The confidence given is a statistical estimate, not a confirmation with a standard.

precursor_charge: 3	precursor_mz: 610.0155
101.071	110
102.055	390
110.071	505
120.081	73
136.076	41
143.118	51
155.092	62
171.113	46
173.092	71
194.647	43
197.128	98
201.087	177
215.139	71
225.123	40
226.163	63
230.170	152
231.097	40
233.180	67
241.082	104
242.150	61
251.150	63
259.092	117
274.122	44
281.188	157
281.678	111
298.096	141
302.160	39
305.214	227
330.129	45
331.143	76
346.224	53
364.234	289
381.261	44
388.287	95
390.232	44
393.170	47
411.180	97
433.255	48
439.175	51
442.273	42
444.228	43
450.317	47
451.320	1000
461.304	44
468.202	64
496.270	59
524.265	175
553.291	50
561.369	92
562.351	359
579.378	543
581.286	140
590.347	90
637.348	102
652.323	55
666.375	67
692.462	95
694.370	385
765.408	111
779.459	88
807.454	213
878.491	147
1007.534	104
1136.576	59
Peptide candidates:
#1 ILHC[Carbamidomethyl]LGLAEEIQK[TMTpro], confident
Mods: carbamidomethylation on C4 and a TMTpro tag on K13
Calculated monoisotopic mass: 1827.0249 Da
Precursor mass error: -0.1 ppm
Protein's organism: Homo sapiens
Measured neutral mass: 1827.025 Da
Order taken from the database: I1-H3
Matched peaks:
- imm(Q), 101.071
- imm(E), 102.055
- imm(H), 110.071
- int. LG-CO, 143.118
- int. LG, 171.113
- int. AE-CO, 173.092
- int. AE, 201.087
- y1²⁺, 226.163
- int. EE-CO, 231.097
- int. EE-H2O, 241.082
- int. IQ, 242.150
- int. LH, 251.150
- int. EE, 259.092
- int. C[Carbamidomethyl]L, 274.122
- y2-NH3²⁺, 281.678
- int. HC[Carbamidomethyl], 298.096
- intact tag, 305.214
- int. AEE, 330.129
- int. C[Carbamidomethyl]LG, 331.143
- b3-H2O, 346.224
- b3, 364.234
- int. LHC[Carbamidomethyl], 411.180
- int. C[Carbamidomethyl]LGL, 444.228
- y1, 451.320
- int. HC[Carbamidomethyl]LG, 468.202
- a4, 496.270
- b4, 524.265
- y2-H2O, 561.369
- y2-NH3, 562.351
- y2, 579.378
- b5, 637.348
- a6, 666.375
- y3, 692.462
- b6, 694.370
- a7, 779.459
- b7, 807.454
- b8, 878.491
- b9, 1007.534
- b10, 1136.576

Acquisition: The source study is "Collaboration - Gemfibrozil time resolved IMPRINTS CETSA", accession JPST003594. Taxonomy: Homo sapiens. Conditions of this sample: strain: PC3; fraction: 12. The peptides result from digestion with trypsin. Which instrument and fragmentation? Q Exactive and HCD.